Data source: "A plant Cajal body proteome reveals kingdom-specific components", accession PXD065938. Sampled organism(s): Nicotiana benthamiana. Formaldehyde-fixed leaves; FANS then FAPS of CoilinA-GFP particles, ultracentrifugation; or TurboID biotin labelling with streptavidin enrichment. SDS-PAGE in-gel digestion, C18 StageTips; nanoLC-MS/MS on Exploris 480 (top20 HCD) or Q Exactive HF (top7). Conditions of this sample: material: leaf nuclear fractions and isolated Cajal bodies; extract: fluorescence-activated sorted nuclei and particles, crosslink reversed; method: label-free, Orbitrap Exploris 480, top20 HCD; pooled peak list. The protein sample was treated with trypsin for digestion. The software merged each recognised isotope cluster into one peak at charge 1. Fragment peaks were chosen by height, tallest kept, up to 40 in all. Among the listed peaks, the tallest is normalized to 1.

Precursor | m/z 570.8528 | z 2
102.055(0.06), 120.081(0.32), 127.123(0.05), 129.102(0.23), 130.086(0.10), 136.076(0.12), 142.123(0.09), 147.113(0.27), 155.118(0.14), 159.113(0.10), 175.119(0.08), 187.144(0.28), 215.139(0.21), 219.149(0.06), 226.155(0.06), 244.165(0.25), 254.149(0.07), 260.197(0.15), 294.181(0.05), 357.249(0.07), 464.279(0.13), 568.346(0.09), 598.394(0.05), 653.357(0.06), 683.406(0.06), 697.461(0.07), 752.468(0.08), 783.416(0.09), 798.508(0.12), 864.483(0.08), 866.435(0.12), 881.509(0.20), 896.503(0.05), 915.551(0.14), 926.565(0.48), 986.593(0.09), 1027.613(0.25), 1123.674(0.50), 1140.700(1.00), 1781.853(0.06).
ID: ITGATVQILPK
Match confidence: uncertain, 50%
Next best: LTGATVQILPK (uncertain, 50%)
Ion assignments (top candidate):
102.055(0.06) unassigned, 120.081(0.32) unassigned, 127.123(0.05) unassigned, 129.102(0.23) y1-18, 130.086(0.10) y1-17, 136.076(0.12) unassigned, 142.123(0.09) unassigned, 147.113(0.27) y1, 155.118(0.14) unassigned, 159.113(0.10) unassigned, 175.119(0.08) unassigned, 187.144(0.28) a2, 215.139(0.21) b2, 219.149(0.06) unassigned, 226.155(0.06) y2-18, 244.165(0.25) y2, 254.149(0.07) b3-18, 260.197(0.15) unassigned, 294.181(0.05) unassigned, 357.249(0.07) y3, 464.279(0.13) unassigned, 568.346(0.09) unassigned, 598.394(0.05) y5, 653.357(0.06) b7-18, 683.406(0.06) unassigned, 697.461(0.07) y6, 752.468(0.08) unassigned, 783.416(0.09) unassigned, 798.508(0.12) y7, 864.483(0.08) unassigned, 866.435(0.12) unassigned, 881.509(0.20) unassigned, 896.503(0.05) unassigned, 915.551(0.14) unassigned, 926.565(0.48) y9, 986.593(0.09) unassigned, 1027.613(0.25) y10, 1123.674(0.50) unassigned, 1140.700(1.00) precursor, 1781.853(0.06) unassigned.